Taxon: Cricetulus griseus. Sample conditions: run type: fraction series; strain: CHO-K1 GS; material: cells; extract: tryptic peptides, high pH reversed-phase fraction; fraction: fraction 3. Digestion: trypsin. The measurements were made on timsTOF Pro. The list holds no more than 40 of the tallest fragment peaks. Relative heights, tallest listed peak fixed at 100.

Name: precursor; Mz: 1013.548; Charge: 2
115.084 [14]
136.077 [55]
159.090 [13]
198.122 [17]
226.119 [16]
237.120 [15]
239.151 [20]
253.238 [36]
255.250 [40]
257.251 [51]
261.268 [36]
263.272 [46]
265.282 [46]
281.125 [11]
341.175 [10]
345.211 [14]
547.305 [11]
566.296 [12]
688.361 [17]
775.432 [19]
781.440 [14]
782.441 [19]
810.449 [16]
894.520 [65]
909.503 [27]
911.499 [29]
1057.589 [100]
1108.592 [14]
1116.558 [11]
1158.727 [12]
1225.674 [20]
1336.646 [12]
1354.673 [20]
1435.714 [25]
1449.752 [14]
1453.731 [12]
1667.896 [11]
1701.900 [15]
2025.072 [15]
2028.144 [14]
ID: [TMTpro]-NMFLVGEGDSVITQVL (60%)
Neutral mass: 2025.081 Da
Assignments: b4 = 810.45, b5 = 909.50, b10-H2O = 1336.65, b10 = 1354.67, b11-H2O = 1435.71, b11 = 1453.73, b13 = 1667.90